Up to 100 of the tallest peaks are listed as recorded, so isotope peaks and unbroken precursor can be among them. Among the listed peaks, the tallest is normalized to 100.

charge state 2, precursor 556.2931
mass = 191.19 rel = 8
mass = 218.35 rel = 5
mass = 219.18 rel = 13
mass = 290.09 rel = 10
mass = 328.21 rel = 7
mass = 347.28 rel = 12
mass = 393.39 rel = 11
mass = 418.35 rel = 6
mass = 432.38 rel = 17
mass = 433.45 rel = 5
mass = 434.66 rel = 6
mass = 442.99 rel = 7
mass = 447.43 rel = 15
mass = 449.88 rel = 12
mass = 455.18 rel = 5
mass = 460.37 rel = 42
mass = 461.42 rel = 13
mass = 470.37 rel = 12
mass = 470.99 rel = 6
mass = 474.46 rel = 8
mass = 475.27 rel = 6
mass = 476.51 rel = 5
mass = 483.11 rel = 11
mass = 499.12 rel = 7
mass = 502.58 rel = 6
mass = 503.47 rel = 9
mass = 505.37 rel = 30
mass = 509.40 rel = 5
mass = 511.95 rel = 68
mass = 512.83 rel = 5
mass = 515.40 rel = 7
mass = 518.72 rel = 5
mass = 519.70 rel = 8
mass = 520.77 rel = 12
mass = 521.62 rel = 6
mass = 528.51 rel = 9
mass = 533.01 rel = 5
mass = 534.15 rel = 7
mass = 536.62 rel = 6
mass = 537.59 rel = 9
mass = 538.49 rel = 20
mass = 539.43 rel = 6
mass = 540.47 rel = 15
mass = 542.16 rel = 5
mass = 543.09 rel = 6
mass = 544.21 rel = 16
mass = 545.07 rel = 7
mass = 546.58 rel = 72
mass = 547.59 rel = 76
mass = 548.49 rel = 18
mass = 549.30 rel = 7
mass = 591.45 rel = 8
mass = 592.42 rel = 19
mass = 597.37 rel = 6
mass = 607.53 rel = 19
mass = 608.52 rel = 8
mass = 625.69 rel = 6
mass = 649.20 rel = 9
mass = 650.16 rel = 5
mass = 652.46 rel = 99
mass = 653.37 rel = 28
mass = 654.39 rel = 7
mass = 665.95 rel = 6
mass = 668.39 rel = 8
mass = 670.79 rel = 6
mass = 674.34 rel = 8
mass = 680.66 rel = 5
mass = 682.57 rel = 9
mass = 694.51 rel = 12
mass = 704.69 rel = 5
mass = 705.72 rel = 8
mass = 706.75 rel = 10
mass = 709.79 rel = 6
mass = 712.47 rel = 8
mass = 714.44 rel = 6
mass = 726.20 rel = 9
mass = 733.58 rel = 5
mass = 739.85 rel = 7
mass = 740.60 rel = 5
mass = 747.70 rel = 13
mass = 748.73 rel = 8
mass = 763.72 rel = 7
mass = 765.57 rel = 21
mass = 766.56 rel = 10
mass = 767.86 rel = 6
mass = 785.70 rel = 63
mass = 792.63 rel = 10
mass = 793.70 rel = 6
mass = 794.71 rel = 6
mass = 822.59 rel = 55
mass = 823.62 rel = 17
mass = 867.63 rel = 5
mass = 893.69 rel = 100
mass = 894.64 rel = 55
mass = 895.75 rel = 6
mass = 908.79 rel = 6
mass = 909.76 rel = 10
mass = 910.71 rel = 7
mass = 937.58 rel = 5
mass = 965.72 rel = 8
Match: AFAGLFSAEAK 99%
Molecular formula: C52H78N12O15
Precursor error: +0.6 ppm
Explained intensity: 42%
Bond coverage: 7 of 10
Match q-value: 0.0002
Neutral mass: 1110.572 Da
Marked peaks: 218.35 -> y2 | 418.35 -> y4 | 505.37 -> y5 | 652.46 -> y6 | 822.59 -> y8 | 893.69 -> y9 | 447.43 -> y9^2+ | 219.18 -> b2 | 460.37 -> b5 | 607.53 -> b6 | 694.51 -> b7 | 965.72 -> b10 | 191.19 -> a2 | 432.38 -> a5 | 937.58 -> a10 | 347.28 -> y3 or b4 | 765.57 -> y7 or b8 | 547.59 -> prec-H2O^2+ | 461.42 -> b5 isotope | 608.52 -> b6 isotope | 653.37 -> y6 isotope | 823.62 -> y8 isotope

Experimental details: Species: Selaginella moellendorffii. Enzymatic digestion was performed using trypsin. What were the spectra measured on? Orbitrap Fusion Lumos. MS2 resolution: low (0.5 m/z tolerance).